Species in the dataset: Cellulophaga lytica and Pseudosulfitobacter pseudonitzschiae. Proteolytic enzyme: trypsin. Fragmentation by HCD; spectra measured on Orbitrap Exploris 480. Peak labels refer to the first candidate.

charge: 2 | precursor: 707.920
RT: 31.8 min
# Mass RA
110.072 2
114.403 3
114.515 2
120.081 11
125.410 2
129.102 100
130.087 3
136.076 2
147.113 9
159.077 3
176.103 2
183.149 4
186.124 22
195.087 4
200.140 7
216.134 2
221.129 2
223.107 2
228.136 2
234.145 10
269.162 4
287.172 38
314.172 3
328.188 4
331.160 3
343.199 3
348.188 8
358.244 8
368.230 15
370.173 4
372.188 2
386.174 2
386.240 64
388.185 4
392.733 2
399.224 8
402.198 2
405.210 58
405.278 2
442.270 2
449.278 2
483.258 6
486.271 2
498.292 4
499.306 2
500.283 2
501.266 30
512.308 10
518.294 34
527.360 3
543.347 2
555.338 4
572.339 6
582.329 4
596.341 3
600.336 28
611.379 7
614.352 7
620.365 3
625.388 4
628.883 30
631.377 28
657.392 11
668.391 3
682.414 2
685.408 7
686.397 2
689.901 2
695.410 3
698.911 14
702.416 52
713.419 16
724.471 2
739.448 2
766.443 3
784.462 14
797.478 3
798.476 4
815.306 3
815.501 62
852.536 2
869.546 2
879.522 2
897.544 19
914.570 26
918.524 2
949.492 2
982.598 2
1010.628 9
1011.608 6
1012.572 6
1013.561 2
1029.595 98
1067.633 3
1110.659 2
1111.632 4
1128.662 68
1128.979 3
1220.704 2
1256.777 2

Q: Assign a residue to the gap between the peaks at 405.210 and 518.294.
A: The step is 113.084; leucine or isoleucine (L/I) has residue mass 113.084 and matches it.

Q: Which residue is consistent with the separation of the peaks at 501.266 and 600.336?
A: The distance between the peaks is 99.070, which fits the residue mass of valine (V), 99.068.

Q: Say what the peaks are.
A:
147.113	y1
234.145	y2
348.188	y3
405.210	y4
518.294	y5
631.377	y6
702.416	y7
815.501	y8
914.570	y9
1029.595	y10
1128.662	y11
628.883	y12++
657.392	y13++
159.077	b2
287.172	b3
386.240	b4
501.266	b5
600.336	b6
713.419	b7
784.462	b8
392.733	b8++
897.544	b9
449.278	b9++
1010.628	b10
129.102	y1-H2O
130.087	y1-NH3
216.134	y2-H2O
331.160	y3-NH3
388.185	y4-NH3
500.283	y5-H2O
614.352	y6-NH3
343.199	y7-NH3++
798.476	y8-NH3
1012.572	y10-NH3
1110.659	y11-H2O
1111.632	y11-NH3
620.365	y12-NH3++
269.162	b3-H2O
368.230	b4-H2O
483.258	b5-H2O
582.329	b6-H2O
695.410	b7-H2O
766.443	b8-H2O
879.522	b9-H2O
358.244	a4
572.339	a6
869.546	a9
698.911	parent-H2O++
186.124	GK internal
314.172	VDV internal
328.188	DVL internal
372.188	IGNS internal
399.224	DVLA internal
442.270	KVDV internal

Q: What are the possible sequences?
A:
- TGKVDVLALIGNSK [confident, 99%]

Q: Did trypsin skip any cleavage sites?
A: It contains 1, located after K3.

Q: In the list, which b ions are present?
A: b2, b3, b4, b5, b6, b7, b8, b9 and b10.

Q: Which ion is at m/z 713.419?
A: The identity of the m/z 713.419 peak is b7: the first 7 residues (TGKVDVL), charge 1+.

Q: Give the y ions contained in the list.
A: y1, y2, y3, y4, y5, y6, y7, y8, y9, y10, y11, y12 and y13.